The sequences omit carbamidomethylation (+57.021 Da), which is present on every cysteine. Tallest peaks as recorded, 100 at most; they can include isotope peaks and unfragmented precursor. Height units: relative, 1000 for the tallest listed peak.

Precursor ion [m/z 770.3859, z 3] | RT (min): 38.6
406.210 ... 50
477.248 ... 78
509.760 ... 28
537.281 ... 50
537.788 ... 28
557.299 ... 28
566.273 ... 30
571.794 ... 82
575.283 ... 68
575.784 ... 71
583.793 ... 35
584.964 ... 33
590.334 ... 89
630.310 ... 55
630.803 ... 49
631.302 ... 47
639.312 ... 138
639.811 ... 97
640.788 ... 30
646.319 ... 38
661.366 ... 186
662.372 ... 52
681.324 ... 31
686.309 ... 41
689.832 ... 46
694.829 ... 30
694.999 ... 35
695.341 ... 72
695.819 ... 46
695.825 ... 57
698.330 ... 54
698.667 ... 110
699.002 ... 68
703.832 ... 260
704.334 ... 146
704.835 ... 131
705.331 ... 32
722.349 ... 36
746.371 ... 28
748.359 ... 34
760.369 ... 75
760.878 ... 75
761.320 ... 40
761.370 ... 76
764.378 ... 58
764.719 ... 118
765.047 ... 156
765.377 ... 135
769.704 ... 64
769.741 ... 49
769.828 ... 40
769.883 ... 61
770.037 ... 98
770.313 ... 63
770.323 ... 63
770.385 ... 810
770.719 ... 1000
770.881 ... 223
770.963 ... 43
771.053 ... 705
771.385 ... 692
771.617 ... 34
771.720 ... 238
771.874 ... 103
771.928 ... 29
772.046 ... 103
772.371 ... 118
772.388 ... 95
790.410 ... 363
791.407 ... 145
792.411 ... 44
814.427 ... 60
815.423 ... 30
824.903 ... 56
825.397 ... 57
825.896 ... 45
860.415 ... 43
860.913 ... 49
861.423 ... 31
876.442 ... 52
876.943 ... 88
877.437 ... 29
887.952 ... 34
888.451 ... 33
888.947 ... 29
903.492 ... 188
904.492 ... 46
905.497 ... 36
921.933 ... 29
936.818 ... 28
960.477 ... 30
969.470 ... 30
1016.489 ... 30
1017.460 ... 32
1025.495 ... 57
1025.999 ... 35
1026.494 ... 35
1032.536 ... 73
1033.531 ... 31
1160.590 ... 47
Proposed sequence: FLNKKEEEMQEIEALAAGMK
Reliability: confident, 99%
Also possible: none close
Theoretical neutral mass: 2308.1443 Da
Precursor error: -3.6 ppm
Matched intensity: 67%
Measured neutral mass: 2308.136 Da
Matched peaks: 406.210 y4 | 477.248 y5 | 590.334 y6 | 661.366 y7 | 790.410 y8 | 903.492 y9 | 1032.536 y10 | 1160.590 y11 | 646.319 y12^2 | 509.760 b8^2 | 575.283 b9^2 | 639.312 b10^2 | 703.832 b11^2 | 760.369 b12^2 | 824.903 b13^2 | 860.415 b14^2 | 1016.489 b18^2 | 571.794 y11-H2O^2 | 566.273 b9-H2O^2 | 630.310 b10-H2O^2 | 630.803 b10-NH3^2 | 694.829 b11-H2O^2 | 764.378 precursor-H2O^3 | 764.719 precursor-NH3^3 | 770.385 precursor^3 | 575.784 b9^2 13C | 631.302 b10-NH3^2 13C | 639.811 b10^2 13C | 662.372 y7 13C | 704.334 b11^2 13C | 704.835 b11^2 13C2 | 705.331 b11^2 13C3 | 765.047 precursor-NH3^3 13C | 765.377 precursor-NH3^3 13C2 | 770.719 precursor^3 13C | 771.053 precursor^3 13C2 | 771.385 precursor^3 13C3 | 791.407 y8 13C | 792.411 y8 13C2 | 860.913 b14^2 13C | 904.492 y9 13C | 905.497 y9 13C2 | 1033.531 y10 13C

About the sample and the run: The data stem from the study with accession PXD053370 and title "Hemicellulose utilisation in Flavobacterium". Sample from Flavobacterium sp. F52. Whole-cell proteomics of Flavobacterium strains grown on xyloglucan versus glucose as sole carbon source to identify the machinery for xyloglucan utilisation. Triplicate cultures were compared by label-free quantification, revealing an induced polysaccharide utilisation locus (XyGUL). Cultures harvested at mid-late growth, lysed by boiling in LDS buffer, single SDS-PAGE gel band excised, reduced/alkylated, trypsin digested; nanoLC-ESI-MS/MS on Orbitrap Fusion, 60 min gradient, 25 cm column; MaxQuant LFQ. Sample conditions: strain: DSM2064 (UW101); material: whole cells; medium: minimal A medium with glucose. Protein cleavage by trypsin. Measured on Orbitrap Fusion.